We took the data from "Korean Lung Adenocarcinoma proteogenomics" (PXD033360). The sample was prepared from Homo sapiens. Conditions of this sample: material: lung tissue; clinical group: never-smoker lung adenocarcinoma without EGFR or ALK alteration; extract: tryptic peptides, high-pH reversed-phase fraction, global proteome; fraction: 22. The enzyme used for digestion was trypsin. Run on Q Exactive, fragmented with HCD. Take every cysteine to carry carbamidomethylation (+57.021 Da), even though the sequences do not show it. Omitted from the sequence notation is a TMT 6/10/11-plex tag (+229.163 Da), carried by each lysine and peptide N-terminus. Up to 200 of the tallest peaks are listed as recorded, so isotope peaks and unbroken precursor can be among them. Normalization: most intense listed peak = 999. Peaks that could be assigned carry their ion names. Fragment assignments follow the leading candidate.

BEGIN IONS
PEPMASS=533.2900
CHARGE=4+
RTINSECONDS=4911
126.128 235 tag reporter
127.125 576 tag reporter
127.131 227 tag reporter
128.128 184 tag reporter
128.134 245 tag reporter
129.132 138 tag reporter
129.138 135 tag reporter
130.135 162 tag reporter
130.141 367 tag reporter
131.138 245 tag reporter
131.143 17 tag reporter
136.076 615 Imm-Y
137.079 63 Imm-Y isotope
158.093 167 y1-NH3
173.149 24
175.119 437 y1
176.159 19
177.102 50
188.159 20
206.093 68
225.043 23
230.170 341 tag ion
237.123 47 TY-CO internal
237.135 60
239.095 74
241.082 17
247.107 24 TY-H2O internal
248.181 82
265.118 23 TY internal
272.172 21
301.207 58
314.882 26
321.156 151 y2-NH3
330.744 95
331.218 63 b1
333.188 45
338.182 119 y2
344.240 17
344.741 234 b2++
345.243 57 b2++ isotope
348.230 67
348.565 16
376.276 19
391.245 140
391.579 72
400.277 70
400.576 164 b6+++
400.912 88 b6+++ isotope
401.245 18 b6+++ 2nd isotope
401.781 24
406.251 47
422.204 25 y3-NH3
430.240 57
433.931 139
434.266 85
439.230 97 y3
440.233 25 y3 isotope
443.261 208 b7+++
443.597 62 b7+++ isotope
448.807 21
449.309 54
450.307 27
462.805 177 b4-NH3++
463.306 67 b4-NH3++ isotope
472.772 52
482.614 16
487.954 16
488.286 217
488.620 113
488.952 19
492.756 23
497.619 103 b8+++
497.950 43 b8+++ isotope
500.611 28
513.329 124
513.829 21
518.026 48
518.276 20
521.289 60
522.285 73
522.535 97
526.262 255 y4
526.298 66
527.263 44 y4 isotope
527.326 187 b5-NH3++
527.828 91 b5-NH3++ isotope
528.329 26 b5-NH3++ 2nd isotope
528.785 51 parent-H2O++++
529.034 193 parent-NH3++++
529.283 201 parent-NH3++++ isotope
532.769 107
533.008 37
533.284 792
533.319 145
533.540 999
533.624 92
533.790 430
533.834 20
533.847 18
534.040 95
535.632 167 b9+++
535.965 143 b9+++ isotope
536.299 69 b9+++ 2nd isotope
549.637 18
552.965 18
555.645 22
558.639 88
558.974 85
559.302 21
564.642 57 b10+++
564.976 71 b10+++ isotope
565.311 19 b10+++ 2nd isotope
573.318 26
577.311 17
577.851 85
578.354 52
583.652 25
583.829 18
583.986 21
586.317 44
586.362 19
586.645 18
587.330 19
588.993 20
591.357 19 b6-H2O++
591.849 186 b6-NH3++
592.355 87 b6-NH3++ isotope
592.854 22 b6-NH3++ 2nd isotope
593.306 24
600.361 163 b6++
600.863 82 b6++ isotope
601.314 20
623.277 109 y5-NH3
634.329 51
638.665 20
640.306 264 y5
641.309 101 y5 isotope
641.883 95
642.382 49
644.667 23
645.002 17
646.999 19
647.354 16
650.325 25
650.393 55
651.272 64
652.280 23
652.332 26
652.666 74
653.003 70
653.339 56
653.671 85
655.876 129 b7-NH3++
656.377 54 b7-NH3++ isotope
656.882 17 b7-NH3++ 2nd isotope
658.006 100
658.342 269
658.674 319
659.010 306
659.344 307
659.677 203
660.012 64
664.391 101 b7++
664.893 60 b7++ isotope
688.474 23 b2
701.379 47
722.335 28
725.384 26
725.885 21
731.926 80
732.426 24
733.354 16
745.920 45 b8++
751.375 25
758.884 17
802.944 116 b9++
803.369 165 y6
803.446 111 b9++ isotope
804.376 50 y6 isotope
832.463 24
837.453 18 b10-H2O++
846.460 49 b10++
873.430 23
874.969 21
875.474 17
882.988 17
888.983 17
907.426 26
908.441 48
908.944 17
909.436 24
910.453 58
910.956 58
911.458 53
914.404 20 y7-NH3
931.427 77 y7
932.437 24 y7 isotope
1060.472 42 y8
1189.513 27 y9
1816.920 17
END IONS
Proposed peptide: TKPREEQYNSTYR (near certain)
Mods: only the fixed ones; Formula: C87[13C]8H150N24[15N]2O29; Calculated mass: 2129.1271 Da; Explained intensity: 52%; Cleavages seen: 11 of 12; Observed mass: 2129.131 Da; Order not shown by the fragments: P3-R4